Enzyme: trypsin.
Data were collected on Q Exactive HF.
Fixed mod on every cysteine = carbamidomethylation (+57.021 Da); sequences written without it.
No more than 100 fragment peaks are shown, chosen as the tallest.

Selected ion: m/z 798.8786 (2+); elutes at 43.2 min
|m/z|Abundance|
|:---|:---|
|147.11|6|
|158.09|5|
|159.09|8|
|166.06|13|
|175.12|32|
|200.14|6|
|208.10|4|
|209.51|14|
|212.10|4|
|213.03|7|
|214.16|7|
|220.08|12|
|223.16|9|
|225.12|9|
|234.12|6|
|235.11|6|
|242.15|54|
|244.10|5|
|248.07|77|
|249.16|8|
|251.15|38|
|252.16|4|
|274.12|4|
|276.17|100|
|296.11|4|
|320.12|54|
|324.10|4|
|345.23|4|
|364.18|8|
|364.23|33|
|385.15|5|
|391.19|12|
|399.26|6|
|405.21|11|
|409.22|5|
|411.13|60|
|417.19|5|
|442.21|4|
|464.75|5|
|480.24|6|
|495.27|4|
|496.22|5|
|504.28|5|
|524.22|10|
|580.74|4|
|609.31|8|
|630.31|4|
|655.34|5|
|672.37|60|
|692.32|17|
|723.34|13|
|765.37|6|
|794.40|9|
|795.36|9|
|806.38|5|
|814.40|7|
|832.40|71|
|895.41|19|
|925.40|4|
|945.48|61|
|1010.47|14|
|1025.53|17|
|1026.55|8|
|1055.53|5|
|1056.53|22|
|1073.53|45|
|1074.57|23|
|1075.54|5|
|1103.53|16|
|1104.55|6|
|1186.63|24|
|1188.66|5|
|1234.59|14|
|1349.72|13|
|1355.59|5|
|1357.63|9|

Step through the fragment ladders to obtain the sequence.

Precursor m/z = 798.8786, charge = 2+, neutral mass = 1595.743 Da.

y fragments, read from the C-terminus, starting with one water and one proton (19.018):
y1 175.12: +156.10 = R
y2 276.17: +101.05 = T
y3 391.19: +115.02 = D
y4 504.28: +113.09 = L/I
y6 672.37: +168.09 = a gap that fits A + P (order open)
y7 832.40: +160.03 = C(+57.02)
y8 945.48: +113.08 = L/I
y9 1073.53: +128.05 = Q
y10 1186.63: +113.10 = L/I
Remaining mass between the last y ion and MH+: 410.12 = a gap of unknown composition

b series, N-terminal residue first, counted from a proton (1.007):
b2 248.07: +247.06 = a gap that fits C(+57.02) + S (order open)
b3 411.13: +163.06 = Y
b4 524.22: +113.09 = L/I
b6 765.37: +241.15 = a gap that fits L/I + Q (order open)
b7 925.40: +160.03 = C(+57.02)

Reading, N- to C-terminus: [gap 247.06]YLQLC[gap 168.09]LDTR (unresolved stretches are given as masses). Each L may be isoleucine.

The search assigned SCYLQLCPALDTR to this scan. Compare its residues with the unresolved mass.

247.06 = SC(+57.02) (calculated 247.063)
168.09 = PA (calculated 168.090)
Peptide mass: 1595.744 Da (calculated).

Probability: 99%
Interpreted peaks:
  175.12 y1
  276.17 y2
  391.19 y3
  504.28 y4
  672.37 y6
  832.40 y7
  945.48 y8
  1073.53 y9
  1186.63 y10
  248.07 b2
  411.13 b3
  524.22 b4
  765.37 b6
  925.40 b7
  158.09 y1-NH3
  655.34 y6-NH3
  814.40 y7-H2O
  1055.53 y9-H2O
  1056.53 y9-NH3
  220.08 a2
  496.22 a4
  214.16 int. LQ-CO
  242.15 int. LQ
  274.12 int. LC
  296.11 int. CY-CO
  324.10 int. CY
  405.21 int. YLQ
  442.21 int. LCPA